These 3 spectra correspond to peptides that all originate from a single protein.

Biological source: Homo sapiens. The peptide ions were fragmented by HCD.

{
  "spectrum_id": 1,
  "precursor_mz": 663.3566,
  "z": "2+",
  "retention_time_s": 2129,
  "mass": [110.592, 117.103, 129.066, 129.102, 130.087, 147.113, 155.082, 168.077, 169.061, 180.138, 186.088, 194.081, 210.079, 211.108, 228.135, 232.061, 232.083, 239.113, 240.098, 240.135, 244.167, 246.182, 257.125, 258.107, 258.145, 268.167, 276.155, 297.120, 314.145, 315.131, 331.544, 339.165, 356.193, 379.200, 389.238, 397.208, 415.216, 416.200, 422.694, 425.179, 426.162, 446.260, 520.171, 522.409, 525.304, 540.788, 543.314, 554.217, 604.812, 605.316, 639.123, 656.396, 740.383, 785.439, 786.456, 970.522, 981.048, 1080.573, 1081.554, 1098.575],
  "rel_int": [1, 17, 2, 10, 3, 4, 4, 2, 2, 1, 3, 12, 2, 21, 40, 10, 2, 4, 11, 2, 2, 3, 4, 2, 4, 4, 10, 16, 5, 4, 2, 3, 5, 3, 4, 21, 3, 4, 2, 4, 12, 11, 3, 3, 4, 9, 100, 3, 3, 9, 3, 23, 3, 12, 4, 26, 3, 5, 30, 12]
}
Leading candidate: VQQGQELPGLEK, 99%
Labelled peaks: y1 147.11, y2 276.16, y3 389.24, y4 446.26, y5 543.31, y6 656.40, y7 785.44, y9 970.52, y10 1098.58, b2 228.14, b3 356.19, y1-H2O 129.10, y1-NH3 130.09, y2-H2O 258.15, y5-H2O 525.30, y10-H2O 1080.57, y10-NH3 1081.55, y10-H2O^2 540.79, y11-H2O^2 604.81, y11-NH3^2 605.32, b2-NH3 211.11, b3-NH3 339.17, int. PG 155.08, int. QG 186.09, int. QE-H2O 240.10, int. QQ 257.13, int. QE 258.11, int. LPG 268.17, int. GQE-H2O 297.12, int. QQG 314.15, int. GQE 315.13, int. ELPG 397.21

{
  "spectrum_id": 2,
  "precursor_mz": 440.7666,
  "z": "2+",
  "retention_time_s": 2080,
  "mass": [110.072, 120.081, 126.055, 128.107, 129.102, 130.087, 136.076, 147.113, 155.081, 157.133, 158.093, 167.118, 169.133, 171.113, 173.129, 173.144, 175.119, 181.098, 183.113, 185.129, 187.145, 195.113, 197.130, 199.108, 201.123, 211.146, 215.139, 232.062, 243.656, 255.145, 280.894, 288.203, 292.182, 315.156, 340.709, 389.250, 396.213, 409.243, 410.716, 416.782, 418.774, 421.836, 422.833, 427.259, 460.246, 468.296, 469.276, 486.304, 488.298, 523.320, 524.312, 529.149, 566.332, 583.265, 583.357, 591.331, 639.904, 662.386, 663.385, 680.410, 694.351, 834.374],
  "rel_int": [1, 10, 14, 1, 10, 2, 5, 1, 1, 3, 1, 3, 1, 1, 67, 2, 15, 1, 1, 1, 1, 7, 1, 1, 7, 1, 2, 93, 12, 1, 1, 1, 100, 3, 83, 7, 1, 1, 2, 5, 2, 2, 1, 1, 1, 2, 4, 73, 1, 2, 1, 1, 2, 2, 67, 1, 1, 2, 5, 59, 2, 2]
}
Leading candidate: SLPPPTLR, 99%
Labelled peaks: y1 175.12, y2 288.20, y3 389.25, y4 486.30, y4^2 243.66, y5 583.36, y5^2 292.18, y6 680.41, y6^2 340.71, b2 201.12, y1-NH3 158.09, y4-H2O 468.30, y4-NH3 469.28, y5-NH3 566.33, y6-NH3 663.39, b2-H2O 183.11, a2 173.13, int. PP-CO 167.12, int. PT-CO 171.11, int. PT-H2O 181.10, int. TL-CO 187.15, int. PP 195.11, int. TL-H2O 197.13, int. PT 199.11, int. LP 211.15, int. TL 215.14, int. PPTL 409.24

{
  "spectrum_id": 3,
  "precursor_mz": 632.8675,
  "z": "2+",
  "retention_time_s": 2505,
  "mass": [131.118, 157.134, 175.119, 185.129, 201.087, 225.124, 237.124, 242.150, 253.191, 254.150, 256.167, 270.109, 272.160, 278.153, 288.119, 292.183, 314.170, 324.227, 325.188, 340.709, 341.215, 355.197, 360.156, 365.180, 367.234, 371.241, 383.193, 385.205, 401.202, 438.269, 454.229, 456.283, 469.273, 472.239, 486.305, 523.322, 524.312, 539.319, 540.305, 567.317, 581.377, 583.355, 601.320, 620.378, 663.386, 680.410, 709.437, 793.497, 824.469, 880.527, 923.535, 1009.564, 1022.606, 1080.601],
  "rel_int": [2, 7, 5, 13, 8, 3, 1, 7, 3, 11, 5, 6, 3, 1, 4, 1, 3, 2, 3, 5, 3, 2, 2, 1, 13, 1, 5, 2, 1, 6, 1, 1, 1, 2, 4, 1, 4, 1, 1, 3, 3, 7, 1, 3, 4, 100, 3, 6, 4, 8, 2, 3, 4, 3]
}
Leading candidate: ALAESLPPPTLR, 99%
Labelled peaks: y1 175.12, y4 486.31, y5 583.36, y6 680.41, y6^2 340.71, y7 793.50, y8 880.53, y9 1009.56, y10 1080.60, b2 185.13, b3 256.17, b4 385.21, b5 472.24, y3-H2O 371.24, y4-NH3 469.27, y6-NH3 663.39, b5-H2O 454.23, b6-H2O 567.32, a2 157.13, int. AE 201.09, int. AES-H2O 270.11, int. AES 288.12, int. LAE 314.17, int. LAES 401.20

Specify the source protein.
Peroxisomal biogenesis factor 39 (PEX39, Q5I0X4).

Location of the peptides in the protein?
VQQGQELPGLEK (28-39), ALAESLPPPTLR (65-76), SLPPPTLR (69-76).

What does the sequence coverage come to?
24 of 101 residues covered (24%).